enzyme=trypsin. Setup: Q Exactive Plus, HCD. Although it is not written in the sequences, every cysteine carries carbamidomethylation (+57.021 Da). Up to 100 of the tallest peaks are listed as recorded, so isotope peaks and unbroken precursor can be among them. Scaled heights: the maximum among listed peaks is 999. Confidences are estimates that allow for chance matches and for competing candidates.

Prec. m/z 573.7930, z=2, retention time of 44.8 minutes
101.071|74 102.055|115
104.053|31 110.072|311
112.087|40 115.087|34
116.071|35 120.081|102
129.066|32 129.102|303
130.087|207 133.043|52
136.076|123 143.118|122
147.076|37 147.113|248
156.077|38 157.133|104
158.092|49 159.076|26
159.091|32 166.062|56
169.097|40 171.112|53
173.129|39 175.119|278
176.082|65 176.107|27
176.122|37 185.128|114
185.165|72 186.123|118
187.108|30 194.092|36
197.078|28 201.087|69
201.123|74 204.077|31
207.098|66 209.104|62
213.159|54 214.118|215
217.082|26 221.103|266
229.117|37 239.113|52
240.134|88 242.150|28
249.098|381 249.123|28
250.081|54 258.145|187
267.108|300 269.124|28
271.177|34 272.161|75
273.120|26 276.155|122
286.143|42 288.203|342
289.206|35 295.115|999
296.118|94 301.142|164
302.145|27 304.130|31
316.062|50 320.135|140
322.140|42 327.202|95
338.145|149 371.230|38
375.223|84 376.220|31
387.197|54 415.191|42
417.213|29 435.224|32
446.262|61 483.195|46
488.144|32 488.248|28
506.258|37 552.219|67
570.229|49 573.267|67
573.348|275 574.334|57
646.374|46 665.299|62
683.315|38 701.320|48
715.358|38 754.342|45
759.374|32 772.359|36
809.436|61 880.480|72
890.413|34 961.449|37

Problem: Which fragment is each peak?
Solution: 147.113 = y1 +K, 276.155 = y2 +E, 375.223 = y3 +V, 446.262 = y4 +A, 646.374 = y6 +SL, 809.436 = y7 +Y, 880.480 = y8 +A, 267.108 = b2 +EH, 338.145 = b3 +A, 701.320 = b6 +YSL, 772.359 = b7 +A, 129.102 = y1-H2O, 130.087 = y1-NH3, 258.145 = y2-H2O, 249.098 = b2-H2O, 320.135 = b3-H2O, 483.195 = b4-H2O, 570.229 = b5-H2O, 683.315 = b6-H2O, 754.342 = b7-H2O, 102.055 = a1, 239.113 = a2, 272.161 = SLA internal, 304.130 = AYS-H2O internal, 322.140 = AYS internal, 371.230 = SLAV internal, 435.224 = AYSL internal, 110.072 = imm(H), 136.076 = imm(Y)

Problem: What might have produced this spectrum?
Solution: EHAYSLAVEK (0.99)

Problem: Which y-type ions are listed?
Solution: y1, y2, y3, y4, y6, y7 and y8.

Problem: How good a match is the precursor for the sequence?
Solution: The expected m/z is 573.7931, making the error -0.2 ppm.

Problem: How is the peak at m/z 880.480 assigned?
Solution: Peak m/z 880.480 -> y8: the last 8 residues (AYSLAVEK), charge 1+.